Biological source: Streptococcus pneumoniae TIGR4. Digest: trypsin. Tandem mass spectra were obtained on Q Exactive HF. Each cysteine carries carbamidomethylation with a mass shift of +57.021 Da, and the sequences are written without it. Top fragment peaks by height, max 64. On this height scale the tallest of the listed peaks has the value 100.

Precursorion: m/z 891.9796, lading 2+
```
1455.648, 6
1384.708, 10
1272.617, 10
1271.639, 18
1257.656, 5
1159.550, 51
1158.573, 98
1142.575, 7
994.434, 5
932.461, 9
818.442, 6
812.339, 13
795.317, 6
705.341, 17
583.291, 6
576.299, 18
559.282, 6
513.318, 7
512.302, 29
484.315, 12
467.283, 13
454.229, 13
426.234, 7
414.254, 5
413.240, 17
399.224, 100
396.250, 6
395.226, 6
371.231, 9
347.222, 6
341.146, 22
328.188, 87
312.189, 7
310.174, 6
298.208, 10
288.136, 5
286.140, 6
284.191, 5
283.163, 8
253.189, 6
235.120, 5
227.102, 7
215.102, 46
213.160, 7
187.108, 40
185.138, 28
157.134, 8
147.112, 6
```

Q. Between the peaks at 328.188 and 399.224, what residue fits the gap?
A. That is a gap of 71.036, so it matches alanine (A) (residue mass 71.037).

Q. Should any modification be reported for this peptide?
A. No modifications to list.

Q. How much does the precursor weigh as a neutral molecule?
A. 1781.945 Da = 2 × (m/z − 1.00728).

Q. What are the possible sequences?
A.
- DVLALLPENIENDSIK (99%)

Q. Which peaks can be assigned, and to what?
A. y1 (147.112), a2 (187.108), VL internal (213.160), b2 (215.102), PE internal (227.102), b3-18 (310.174), b3 (328.188), PEN internal (341.146), y3 (347.222), a4 (371.231), b4 (399.224), LPEN internal (454.229), a5 (484.315), b5 (512.302), y5-17 (559.282), y5 (576.299), y6 (705.341), y7 (818.442), y8 (932.461), y10 (1158.573), y11 (1271.639), y12 (1384.708)